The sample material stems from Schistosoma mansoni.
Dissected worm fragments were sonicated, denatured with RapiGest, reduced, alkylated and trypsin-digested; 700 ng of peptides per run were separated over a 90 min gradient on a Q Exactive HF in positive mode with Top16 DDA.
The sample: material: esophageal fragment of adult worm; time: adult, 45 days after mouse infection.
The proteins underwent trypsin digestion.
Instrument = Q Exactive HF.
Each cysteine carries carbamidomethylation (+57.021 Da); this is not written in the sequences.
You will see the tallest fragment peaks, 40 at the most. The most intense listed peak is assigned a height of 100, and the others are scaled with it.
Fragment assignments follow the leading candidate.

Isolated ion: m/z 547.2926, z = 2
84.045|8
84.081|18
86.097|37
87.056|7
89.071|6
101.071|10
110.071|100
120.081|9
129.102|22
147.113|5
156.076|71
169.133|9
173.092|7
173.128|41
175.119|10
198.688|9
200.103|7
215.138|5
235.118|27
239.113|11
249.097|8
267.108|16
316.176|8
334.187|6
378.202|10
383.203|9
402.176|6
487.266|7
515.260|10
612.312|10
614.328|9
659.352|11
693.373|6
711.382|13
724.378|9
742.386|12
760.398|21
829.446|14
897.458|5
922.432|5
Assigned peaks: 84.045 immonium Q-NH3, 86.097 immonium L/I, 101.071 immonium Q, 110.071 immonium H, 156.076 y1, 169.133 a2, 235.118 PH internal, 239.113 HT internal, 267.108 y2-NH3, 316.176 b3-H2O, 334.187 b3, 378.202 TYI internal, 383.203 y3, 402.176 HTY internal, 515.260 HTYI internal, 612.312 PHTYI internal, 659.352 y5, 693.373 b6-H2O, 711.382 b6, 742.386 y6-H2O, 760.398 y6, 897.458 y7
Match: VPHTYIVQH
Posterior probability: 99%
Modified residues: none
Error: -0.9 ppm
Explained intensity: 68%
Backbone bonds with an ion: 5 of 8
Protein: ATP synthase subunit g (G4V9I3)
Residues: 104-112
Taxon: Schistosoma mansoni